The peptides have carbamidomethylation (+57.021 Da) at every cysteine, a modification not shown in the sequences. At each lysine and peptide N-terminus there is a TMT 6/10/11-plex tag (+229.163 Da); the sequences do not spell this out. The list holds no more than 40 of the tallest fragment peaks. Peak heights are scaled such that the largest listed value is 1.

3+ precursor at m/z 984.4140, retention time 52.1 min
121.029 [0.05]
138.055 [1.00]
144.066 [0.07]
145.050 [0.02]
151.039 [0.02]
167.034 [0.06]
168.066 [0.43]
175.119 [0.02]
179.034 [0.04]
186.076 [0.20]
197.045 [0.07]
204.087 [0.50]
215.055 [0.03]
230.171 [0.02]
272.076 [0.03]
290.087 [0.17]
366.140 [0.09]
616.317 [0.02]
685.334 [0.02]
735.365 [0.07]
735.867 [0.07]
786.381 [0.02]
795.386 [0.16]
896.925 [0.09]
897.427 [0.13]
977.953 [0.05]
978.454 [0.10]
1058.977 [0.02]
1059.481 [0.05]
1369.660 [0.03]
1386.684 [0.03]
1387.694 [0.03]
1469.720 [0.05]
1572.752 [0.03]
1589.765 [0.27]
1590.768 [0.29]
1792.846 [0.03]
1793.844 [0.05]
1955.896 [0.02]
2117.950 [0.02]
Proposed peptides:
* EEQFN[+1564.5397]STFR | strong
Elemental formula: C117[13C]4H188N19[15N]O64; Monoisotopic mass: 2950.2176 Da; Error: +0.9 ppm; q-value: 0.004; Protein's organism: Homo sapiens; Precursor neutral mass: 2950.220 Da; Order not shown by the fragments: E1-Q3, F4-F8
Explained peaks: 175.12 y1, 616.32 b3, 138.06 HexNAc fragment oxonium, 144.07 HexNAc fragment oxonium, 168.07 HexNAc-2H2O oxonium, 186.08 HexNAc-H2O oxonium, 204.09 HexNAc oxonium, 290.09 NeuGc-H2O oxonium, 366.14 HexHexNAc oxonium, 795.39 Y1++, 896.93 Y2++, 977.95 Y3++, 1058.98 Y4++, 1386.68 Y0, 1589.77 Y1, 1792.85 Y2, 230.17 intact tag, 897.43 Y2++ 13C, 978.45 Y3++ 13C, 1387.69 Y0 13C, 1590.77 Y1 13C, 1793.84 Y2 13C

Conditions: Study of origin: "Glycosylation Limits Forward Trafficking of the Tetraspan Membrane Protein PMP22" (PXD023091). This sample is of Homo sapiens origin. Experimental condition: strain: HEK293; material: cell lysate; treatment: anti-myc co-immunoprecipitation (PMP22 bait); extract: anti-myc immunoprecipitate; method: TMT 6-plex, MudPIT LC-MS/MS. The sample was digested using trypsin. How were the ions fragmented? By HCD.